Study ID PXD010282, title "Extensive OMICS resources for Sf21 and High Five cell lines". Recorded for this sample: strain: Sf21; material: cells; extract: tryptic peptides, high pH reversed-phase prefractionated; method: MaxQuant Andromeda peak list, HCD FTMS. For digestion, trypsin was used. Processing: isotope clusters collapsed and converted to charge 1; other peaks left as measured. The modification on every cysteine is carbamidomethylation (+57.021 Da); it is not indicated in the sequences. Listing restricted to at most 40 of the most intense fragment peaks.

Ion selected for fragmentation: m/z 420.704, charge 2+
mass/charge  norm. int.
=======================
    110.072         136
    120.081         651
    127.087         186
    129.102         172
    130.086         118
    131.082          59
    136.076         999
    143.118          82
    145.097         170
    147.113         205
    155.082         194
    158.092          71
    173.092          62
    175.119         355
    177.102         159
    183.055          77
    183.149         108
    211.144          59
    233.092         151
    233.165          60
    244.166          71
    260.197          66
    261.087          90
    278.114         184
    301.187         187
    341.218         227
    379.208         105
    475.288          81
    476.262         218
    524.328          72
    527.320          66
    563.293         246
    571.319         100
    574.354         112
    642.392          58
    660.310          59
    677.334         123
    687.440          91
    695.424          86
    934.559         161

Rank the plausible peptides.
{"YNSPFGR": 0.99}

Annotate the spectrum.
120.081 imm. F, 136.076 imm. Y, 158.092 y1-NH3, 175.119 y1, 261.087 b2-NH3, 278.114 b2, 379.208 y3, 476.262 y4, 563.293 y5, 660.310 y6-NH3, 677.334 y6